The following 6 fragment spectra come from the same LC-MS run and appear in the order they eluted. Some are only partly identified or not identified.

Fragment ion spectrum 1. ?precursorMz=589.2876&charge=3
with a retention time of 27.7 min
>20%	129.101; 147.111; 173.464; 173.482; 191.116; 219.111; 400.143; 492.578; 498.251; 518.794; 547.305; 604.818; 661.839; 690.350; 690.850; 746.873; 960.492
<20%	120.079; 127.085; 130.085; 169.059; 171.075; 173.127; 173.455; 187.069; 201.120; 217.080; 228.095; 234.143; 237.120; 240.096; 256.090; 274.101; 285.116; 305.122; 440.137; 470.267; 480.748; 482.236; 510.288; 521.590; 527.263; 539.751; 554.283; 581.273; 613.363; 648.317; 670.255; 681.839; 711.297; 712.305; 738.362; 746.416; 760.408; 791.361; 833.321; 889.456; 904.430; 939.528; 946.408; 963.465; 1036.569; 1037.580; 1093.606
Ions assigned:
| m/z | ion |
|---|---|
| 147.111 | y1 +K |
| 613.363 | y7 |
| 939.528 | y10 +P[+15.9949]GR |
| 470.267 | y10^2 |
| 1036.569 | y11 +P |
| 518.794 | y11^2 |
| 1093.606 | y12 +G |
| 547.305 | y12^2 |
| 604.818 | y13^2 +D |
| 661.839 | y14^2 +N |
| 690.350 | y15^2 +G |
| 746.873 | y16^2 +P[+15.9949] |
| 498.251 | y16^3 |
| 527.263 | y17^3 +S |
| 187.069 | b2 +EG |
| 274.101 | b3 +S |
| 129.101 | y1-18 |
| 130.085 | y1-17 |
| 681.839 | y15-17^2 |
| 738.362 | y16-17^2 |
| 169.059 | b2-18 |
| 256.090 | b3-18 |
| 285.116 | internal P[+15.9949]GN |
| 400.143 | internal P[+15.9949]GND |
| 690.850 | y15^2 M+1 |
| 1037.580 | y11 M+1 |
Best candidate: EGSP[+15.9949]GNDGPP[+15.9949]GRPGAAGLK
Est. probability: 70%

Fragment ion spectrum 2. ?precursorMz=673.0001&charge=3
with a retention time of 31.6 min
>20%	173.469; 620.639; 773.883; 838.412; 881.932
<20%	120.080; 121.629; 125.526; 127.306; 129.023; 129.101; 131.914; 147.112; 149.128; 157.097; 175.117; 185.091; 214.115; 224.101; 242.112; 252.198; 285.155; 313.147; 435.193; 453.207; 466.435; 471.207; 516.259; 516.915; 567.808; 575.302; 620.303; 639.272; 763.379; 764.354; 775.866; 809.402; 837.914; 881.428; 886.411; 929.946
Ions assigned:
| m/z | ion |
|---|---|
| 175.117 | y1 +R |
| 575.302 | y12^2 |
| 773.883 | y16^2 |
| 809.402 | y17^2 +A |
| 837.914 | y18^2 +G |
| 881.428 | y19^2 +S |
| 929.946 | y20^2 +P |
| 620.303 | y20^3 |
| 886.411 | b20^2 |
| 453.207 | b6-18 |
| 129.101 | internal VG-28 |
| 157.097 | internal VG |
| 185.091 | internal PS |
| 224.101 | internal GPS-18 |
| 242.112 | internal GPS |
| 313.147 | internal PSGA |
| 620.639 | y20^3 M+1 |
| 838.412 | y18^2 M+1 |
| 881.932 | y19^2 M+1 |
Best candidate: TGPSGAPGQDGRP[+15.9949]GPP[+15.9949]GPVGAR
Est. probability: 30%

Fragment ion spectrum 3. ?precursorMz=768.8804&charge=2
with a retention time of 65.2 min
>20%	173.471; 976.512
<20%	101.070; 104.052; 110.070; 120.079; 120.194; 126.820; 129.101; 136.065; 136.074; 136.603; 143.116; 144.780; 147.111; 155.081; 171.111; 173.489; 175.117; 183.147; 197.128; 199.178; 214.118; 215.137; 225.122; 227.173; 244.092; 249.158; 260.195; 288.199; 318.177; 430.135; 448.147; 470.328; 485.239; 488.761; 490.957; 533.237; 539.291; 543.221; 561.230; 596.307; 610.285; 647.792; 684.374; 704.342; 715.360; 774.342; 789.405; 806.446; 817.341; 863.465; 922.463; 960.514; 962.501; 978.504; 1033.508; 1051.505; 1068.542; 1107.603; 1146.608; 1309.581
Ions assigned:
| m/z | ion |
|---|---|
| 175.117 | y1 +R |
| 539.291 | y5 |
| 596.307 | y6 +G |
| 806.446 | y8 +PI |
| 863.465 | y9 +G |
| 976.512 | y10 +P[+15.9949] |
| 488.761 | y10^2 |
| 1146.608 | y12 +GL |
| 448.147 | b5 |
| 561.230 | b6 +L |
| 430.135 | b5-18 |
| 543.221 | b6-18 |
| 533.237 | a6 |
| 104.052 | M immonium |
Best candidate: DGMSGLP[+15.9949]GPIGPP[+15.9949]GPR
Est. probability: 65%

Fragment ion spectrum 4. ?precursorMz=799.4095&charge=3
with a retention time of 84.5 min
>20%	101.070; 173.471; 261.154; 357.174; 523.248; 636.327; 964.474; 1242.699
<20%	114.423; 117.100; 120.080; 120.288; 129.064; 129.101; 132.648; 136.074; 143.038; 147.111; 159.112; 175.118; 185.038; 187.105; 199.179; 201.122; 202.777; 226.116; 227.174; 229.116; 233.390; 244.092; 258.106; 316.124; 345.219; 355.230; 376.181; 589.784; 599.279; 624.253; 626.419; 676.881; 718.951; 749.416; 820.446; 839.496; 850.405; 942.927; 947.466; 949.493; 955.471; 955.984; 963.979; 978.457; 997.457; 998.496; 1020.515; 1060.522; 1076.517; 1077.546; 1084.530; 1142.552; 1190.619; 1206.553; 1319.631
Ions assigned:
| m/z | ion |
|---|---|
| 147.111 | y1 +K |
| 261.154 | y2 +N |
| 376.181 | y3 +D |
| 523.248 | y4 +F |
| 636.327 | y5 +I |
| 749.416 | y6 +L |
| 820.446 | y7 +A |
| 949.493 | y8 +E |
| 1077.546 | y9 +Q |
| 1190.619 | y10 +I |
| 963.979 | y16^2 |
| 1020.515 | y17^2 +L |
| 1084.530 | y18^2 +Q |
| 229.116 | b2 +ID |
| 357.174 | b3 +Q |
| 1206.553 | b10 |
| 1319.631 | b11 +I |
| 129.101 | y1-18 |
| 1060.522 | y9-17 |
| 955.471 | y16-17^2 |
| 201.122 | a2 |
| 355.230 | internal QLI |
| 101.070 | Q immonium |
| 120.080 | F immonium |
| 964.474 | y16^2 M+1 |
Best candidate: IDQLEGDH[+57.0215]QLIQEALIFDNK
Est. probability: 55%
Other possibilities: IDQLE[+57.0215]GDHQLIQEALIFDNK, 10%; IDQLEGD[+57.0215]HQLIQEALIFDNK, 10%

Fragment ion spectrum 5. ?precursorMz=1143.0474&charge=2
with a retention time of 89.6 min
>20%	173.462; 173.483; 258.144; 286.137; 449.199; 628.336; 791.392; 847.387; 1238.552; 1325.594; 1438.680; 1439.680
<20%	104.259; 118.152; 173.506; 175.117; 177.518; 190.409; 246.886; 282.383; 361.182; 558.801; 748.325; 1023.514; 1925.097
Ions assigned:
| m/z | ion |
|---|---|
| 175.117 | y1 +R |
| 361.182 | y3 +AD |
| 628.336 | y6 +PGI |
| 791.392 | y7 +Y |
| 1238.552 | y12 |
| 1325.594 | y13 +S |
| 1438.680 | y14 +L |
| 286.137 | b2 +[+57.0215]-DL |
| 449.199 | b3 +Y |
| 748.325 | b6 +ANN |
| 847.387 | b7 +V |
| 258.144 | a2 |
| 1439.680 | y14 M+1 |
Best candidate: [+57.0215]-DLYANNVLSGGTTMYPGIADR
Est. probability: 35%

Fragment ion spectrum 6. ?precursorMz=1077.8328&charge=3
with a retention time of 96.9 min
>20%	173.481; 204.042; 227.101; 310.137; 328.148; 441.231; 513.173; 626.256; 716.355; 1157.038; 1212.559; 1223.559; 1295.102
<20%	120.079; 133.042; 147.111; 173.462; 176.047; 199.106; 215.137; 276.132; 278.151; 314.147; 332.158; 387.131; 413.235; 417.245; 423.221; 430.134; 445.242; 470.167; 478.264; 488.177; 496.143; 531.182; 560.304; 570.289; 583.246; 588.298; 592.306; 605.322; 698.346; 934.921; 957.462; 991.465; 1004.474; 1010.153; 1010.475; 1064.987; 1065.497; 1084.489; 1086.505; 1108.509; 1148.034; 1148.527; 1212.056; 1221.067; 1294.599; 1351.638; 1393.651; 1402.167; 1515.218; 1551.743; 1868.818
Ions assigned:
| m/z | ion |
|---|---|
| 147.111 | y1 +K |
| 278.151 | y2 +M |
| 478.264 | y4 +SI |
| 592.306 | y5 +N |
| 957.462 | y8 +TTY |
| 1086.505 | y9 +E |
| 1223.559 | y10 +H |
| 1551.743 | y14 |
| 1868.818 | y17 +GME |
| 934.921 | y17^2 |
| 991.465 | y18^2 +I |
| 1064.987 | y19^2 +F |
| 1108.509 | y20^2 +S |
| 1157.038 | y21^2 +P |
| 1221.067 | y22^2 +Q |
| 1294.599 | y23^2 +F |
| 204.042 | b1 +[+43.0058]-C[+57.0215] |
| 430.134 | b3 +PE |
| 531.182 | b4 +T |
| 1148.034 | y21-18^2 |
| 1148.527 | y21-17^2 |
| 1212.056 | y22-18^2 |
| 1212.559 | y22-17^2 |
| 513.173 | b4-18 |
| 626.256 | b5-18 |
| 176.047 | a1 |
| 199.106 | internal PE-28 |
| 215.137 | internal TL |
| 227.101 | internal PE |
| 276.132 | internal FQ |
| 310.137 | internal PET-18 |
| 314.147 | internal PSF-18 |
| 328.148 | internal PET |
| 332.158 | internal PSF |
| 441.231 | internal PETL |
| 445.242 | internal PSFI |
| 588.298 | internal PETLF |
| 716.355 | internal PETLFQ |
| 120.079 | F immonium |
| 133.042 | C(cam) immonium |
| 1065.497 | y19^2 M+1 |
| 1295.102 | y23^2 M+1 |
Best candidate: [+43.0058]-C[+57.0215]PETLFQPSFIGMESAGIHETTYNSIMK
Est. probability: 90%
Elemental formula: C141H215N35O46S3
Error: +1.3 ppm

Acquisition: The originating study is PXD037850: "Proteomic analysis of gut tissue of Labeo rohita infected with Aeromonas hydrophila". Source organism: Labeo rohita. Cleavage enzyme: trypsin. These are HCD spectra acquired on Orbitrap Fusion.